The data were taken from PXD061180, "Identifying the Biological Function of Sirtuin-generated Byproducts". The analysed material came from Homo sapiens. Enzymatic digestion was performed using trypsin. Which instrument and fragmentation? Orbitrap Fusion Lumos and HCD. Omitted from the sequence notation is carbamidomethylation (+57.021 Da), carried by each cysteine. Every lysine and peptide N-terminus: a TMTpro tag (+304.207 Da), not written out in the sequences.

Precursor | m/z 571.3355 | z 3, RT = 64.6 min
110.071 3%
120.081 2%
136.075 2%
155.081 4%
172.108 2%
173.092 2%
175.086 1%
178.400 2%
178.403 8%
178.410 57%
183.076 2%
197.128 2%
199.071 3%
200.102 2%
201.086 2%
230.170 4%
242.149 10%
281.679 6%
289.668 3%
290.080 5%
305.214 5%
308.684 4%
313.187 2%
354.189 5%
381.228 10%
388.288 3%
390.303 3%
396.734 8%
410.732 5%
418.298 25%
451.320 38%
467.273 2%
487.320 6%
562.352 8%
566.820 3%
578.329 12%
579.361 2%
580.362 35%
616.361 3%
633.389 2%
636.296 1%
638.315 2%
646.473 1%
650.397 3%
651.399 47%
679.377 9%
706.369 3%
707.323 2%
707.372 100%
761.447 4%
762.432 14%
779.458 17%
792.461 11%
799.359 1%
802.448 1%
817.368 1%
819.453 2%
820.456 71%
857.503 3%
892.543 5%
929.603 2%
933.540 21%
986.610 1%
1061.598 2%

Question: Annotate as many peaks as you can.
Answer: 172.108 is internal-QA-CO; 173.092 is internal-AE-CO; 183.076 is internal-AE-H2O; 200.102 is internal-QA; 201.086 is internal-AE; 242.149 is internal-LQ; 281.679 is y2-H2O++; 290.080 is internal-CE; 305.214 is cleaved tag; 313.187 is internal-LQA; 381.228 is y4-H2O++; 390.303 is a1; 418.298 is b1; 451.320 is y1; 562.352 is y2-H2O; 578.329 is b2; 580.362 is y2; 633.389 is y3-H2O; 651.399 is y3; 679.377 is a3; 707.372 is b3; 761.447 is y4-H2O; 762.432 is y4-NH3; 779.458 is y4; 792.461 is a4; 802.448 is b4-H2O; 820.456 is b4; 892.543 is y5; 933.540 is b5; 1061.598 is b6

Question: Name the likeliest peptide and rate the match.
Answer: ICEILQAEK
Certainty: very strong